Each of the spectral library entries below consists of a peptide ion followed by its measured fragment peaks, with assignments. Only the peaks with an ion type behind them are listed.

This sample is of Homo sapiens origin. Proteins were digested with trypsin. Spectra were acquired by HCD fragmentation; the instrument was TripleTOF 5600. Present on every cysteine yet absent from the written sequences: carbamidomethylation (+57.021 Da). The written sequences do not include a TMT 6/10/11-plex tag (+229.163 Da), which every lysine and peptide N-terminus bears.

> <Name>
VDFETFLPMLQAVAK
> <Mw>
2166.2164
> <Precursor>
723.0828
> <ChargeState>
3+
#mass/charge;height;Ion
120.081;66;imm(F)
200.104;5;internal QA
201.106;16;internal PM-CO
229.101;26;internal PM
230.171;100;tag ion
242.151;11;internal LQ
329.239;8;b1
342.187;7;internal LPM
376.278;71;y1
444.270;21;b2
447.316;55;y2
470.248;6;internal PMLQ
546.386;32;y3
591.338;12;b3
617.423;26;y4
720.386;26;b4
728.461;8;y5-NH3
745.481;9;y5
803.420;27;b5-H2O
821.433;46;b5
940.504;17;a6
950.484;13;b6-H2O
968.503;52;b6
1053.594;5;a7
1081.590;27;b7
Match confidence: 99%

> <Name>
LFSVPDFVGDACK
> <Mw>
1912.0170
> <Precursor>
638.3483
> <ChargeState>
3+
#mass/charge;height;Ion
120.081;69;imm(F)
133.043;17;imm(C(cam))
185.092;6;internal PD-CO
213.087;39;internal PD
230.170;100;tag ion
315.261;12;a1
343.255;27;b1
360.156;12;internal PDF
376.277;68;y1
462.331;7;a2
490.324;32;b2
536.308;46;y2
549.363;8;a3
559.343;19;b3-H2O
577.357;67;b3
607.346;33;y3
648.430;18;a4
658.414;22;b4-H2O
676.425;57;b4
722.373;13;y4
779.395;47;y5
878.462;9;y6
888.504;76;b6
1035.575;12;b7
Match confidence: 99%

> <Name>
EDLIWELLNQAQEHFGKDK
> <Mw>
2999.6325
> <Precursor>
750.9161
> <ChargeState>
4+
#mass/charge;height;Ion
110.071;20;imm(H)
120.081;39;imm(F)
159.092;44;imm(W)
230.170;99;tag ion
243.109;10;internal NQ
316.130;8;internal WE
359.214;6;b1
376.277;78;y1
453.297;11;y4++
474.241;45;b2
526.830;16;y5++
587.325;58;b3
595.359;15;y6++
659.877;10;y7++
672.410;10;a4
700.408;100;b4
715.399;9;y8-NH3++
759.427;15;y9++
814.450;9;y10-H2O++
858.487;10;a5
880.477;8;y11++
886.480;36;b5
905.576;17;y4
987.533;7;a6
1015.530;59;b6
1052.646;11;y5
1128.613;17;b7
Match confidence: 99%